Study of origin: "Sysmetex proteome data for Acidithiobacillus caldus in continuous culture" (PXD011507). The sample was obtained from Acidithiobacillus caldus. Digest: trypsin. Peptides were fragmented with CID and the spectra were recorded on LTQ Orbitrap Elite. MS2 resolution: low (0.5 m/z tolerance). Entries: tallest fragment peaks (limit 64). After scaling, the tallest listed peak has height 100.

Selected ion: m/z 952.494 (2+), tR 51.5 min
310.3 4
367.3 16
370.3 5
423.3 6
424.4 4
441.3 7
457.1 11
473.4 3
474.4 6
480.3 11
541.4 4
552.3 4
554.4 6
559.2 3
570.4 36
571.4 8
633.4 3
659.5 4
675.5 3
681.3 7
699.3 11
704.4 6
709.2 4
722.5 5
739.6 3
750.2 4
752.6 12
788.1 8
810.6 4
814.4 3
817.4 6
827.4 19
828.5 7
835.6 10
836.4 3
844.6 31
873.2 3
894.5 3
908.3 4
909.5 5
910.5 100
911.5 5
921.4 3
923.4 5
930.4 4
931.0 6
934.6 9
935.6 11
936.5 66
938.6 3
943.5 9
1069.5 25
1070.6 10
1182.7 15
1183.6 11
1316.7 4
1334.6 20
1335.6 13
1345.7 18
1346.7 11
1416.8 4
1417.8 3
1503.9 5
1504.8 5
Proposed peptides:
1. TDLASAYLIEKEPYYK	99%
Molecular formula: C89H134N18O28 | Calculated monoisotopic mass: 1902.9615 Da | Bond coverage: 11 of 15 | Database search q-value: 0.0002 | Protein match: AAA family ATPase (BAE27_01560, A0A1E7YQZ5) | Protein's organism: Acidithiobacillus caldus | Residues the ladder does not order: T1-D2, I9-E10, P13-Y14, Y15-K16
Assignments:
310.3 y2
570.4 y4
699.3 y5
827.4 y6
1069.5 y8
1182.7 y9
1345.7 y10
1416.8 y11
1503.9 y12
752.6 y12^2
788.1 y13^2
844.6 y14^2
559.2 b6
722.5 b7
1334.6 b12
552.3 y4-18
681.3 y5-18
704.4 b7-18
817.4 b8-18
1316.7 b12-18
835.6 y14-18^2 or b8
943.5 p-18^2
571.4 y4 13C
828.5 y6 13C
1070.6 y8 13C
1183.6 y9 13C
1335.6 b12 13C
1346.7 y10 13C
1417.8 y11 13C
1504.8 y12 13C